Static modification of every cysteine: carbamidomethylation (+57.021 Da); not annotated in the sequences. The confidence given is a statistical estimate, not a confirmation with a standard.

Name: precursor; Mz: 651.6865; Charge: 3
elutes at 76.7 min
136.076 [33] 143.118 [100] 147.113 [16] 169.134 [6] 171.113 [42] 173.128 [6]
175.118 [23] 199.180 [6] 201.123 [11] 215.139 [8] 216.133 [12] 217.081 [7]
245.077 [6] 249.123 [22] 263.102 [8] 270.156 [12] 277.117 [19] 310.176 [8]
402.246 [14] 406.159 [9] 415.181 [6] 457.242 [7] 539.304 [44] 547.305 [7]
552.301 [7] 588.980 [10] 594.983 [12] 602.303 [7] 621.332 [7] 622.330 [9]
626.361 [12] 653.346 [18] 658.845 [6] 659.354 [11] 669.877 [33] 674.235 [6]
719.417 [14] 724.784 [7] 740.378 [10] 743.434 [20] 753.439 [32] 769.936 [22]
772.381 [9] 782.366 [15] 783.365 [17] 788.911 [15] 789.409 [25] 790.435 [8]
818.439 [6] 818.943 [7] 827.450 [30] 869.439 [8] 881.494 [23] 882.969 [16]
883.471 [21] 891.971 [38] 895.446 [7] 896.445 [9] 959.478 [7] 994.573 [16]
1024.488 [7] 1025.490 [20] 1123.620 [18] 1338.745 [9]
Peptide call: GLEDTVSKELQTLHNLR (99%)
Theoretical neutral mass: 1952.0327 Da
Cleavages seen: 13 of 16
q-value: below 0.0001
Observed mass: 1952.038 Da
What each peak is: 143.118: a_2+, 171.113: b_2+, 173.128: int TV-CO, 175.118: y_1+, 201.123: int TV, 215.139: int TL, 216.133: int SK, 217.081: int DT, 245.077: int ED, 270.156: y_4++, 402.246: y_3+, 415.181: b_4+, 539.304: y_4+, 594.983: y_15+++, 626.361: y_10++, 669.877: y_11++, 719.417: y_12++, 753.439: y_6+, 769.936: y_13++, 818.439: y_14-H2O++, 818.943: y_14-NH3++, 827.450: y_14++, 881.494: y_7+, 882.969: y_15-H2O++, 883.471: y_15-H2O++ 13C, 891.971: y_15++, 994.573: y_8+, 1123.620: y_9+, 1338.745: y_11+

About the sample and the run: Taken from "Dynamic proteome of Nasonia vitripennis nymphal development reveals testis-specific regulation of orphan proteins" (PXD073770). The sample was sourced from Nasonia vitripennis. For digestion, trypsin was used. The instrument used was Q Exactive HF.